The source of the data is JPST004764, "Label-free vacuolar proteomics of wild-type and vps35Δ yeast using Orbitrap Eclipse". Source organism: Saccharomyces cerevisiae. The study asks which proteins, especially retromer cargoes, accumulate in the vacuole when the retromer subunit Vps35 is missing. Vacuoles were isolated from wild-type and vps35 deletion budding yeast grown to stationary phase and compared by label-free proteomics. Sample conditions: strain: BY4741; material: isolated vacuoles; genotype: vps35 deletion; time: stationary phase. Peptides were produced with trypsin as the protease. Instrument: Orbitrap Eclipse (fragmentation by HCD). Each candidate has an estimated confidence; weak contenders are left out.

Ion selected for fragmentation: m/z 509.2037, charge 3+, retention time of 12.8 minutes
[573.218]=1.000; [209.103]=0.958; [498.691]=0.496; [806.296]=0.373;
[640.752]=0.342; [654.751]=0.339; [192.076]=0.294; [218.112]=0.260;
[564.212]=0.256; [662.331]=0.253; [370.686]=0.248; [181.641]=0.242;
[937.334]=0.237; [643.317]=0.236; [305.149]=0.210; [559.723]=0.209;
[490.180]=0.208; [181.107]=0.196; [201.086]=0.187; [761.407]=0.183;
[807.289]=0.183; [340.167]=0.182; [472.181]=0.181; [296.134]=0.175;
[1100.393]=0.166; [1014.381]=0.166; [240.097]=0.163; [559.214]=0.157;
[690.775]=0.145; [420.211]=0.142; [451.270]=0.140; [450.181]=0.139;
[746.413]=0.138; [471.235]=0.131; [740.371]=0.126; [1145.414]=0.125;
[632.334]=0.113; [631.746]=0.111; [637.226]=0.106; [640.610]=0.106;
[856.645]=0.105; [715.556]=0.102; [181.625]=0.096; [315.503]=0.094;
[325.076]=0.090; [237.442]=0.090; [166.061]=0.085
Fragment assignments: 218.112 y(2); 209.103 b(2); 296.134 b(3); 450.181 b(8)^2; 1014.381 b(9); 1145.414 b(10); 573.218 b(10)^2; 654.751 b(11)^2; 201.086 y(2)-17; 498.691 b(9)-18^2; 564.212 b(10)-18^2; 181.107 a(2)
Proposed sequence: AHSTYSDHDMYAQ
Assignment confidence: confident
Theoretical neutral mass: 1524.5940 Da | Precursor error: -3.1 ppm | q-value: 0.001 | Species: Saccharomyces cerevisiae | Neutral mass: 1524.589 Da | Termini: one end was not made by the enzyme | Order taken from the database: A1-H2, T4-H8, A12-Q13